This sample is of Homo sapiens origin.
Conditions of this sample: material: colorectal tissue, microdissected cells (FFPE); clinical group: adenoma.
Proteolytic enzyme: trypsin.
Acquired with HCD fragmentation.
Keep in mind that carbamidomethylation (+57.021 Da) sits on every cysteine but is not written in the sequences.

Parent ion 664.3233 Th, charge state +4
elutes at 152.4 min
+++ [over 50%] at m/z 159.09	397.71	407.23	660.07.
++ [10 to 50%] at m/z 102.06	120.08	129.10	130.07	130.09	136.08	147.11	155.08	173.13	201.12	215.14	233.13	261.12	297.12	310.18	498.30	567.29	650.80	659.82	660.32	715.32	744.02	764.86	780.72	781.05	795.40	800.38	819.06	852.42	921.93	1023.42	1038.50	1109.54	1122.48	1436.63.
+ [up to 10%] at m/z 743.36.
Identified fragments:
- y1, 147.11
- y2, 310.18
- y3, 407.23
- y10 2+, 650.80
- y11 2+, 715.32
- y12 2+, 764.86
- y13 2+, 800.38
- y15 2+, 921.93
- y19 3+, 780.72
- y20 3+, 819.06
- y1-H2O, 129.10
- y1-NH3, 130.09
- b3-H2O, 297.12
- b5-NH3, 567.29
- b7-NH3, 795.40
- b7-H2O 2+, 397.71
- b8-NH3, 852.42
- b9-NH3, 1038.50
- b10-NH3, 1109.54
- prec-H2O 4+, 659.82
- prec-NH3 4+, 660.07
- int PY-CO, 233.13
- int PY, 261.12
- int DIRI, 498.30
- immonium E, 102.06
- immonium Y, 136.08
- immonium W, 159.09
- prec-NH3 4+ 13C, 660.32
- y19 3+ 13C, 781.05
Suggested sequence: QADIRIN(deam)GWAVECRVYAEDPYK (probable)
Theoretical neutral mass: 2653.2595 Da
Error: +1.7 ppm
Source protein: Propionyl-CoA carboxylase alpha chain, mitochondrial (PCCA, P05165)
Precursor neutral mass: 2653.264 Da
Residues whose order the peaks leave open: Q1-A2, I4-N7, G8-W9, C13-D19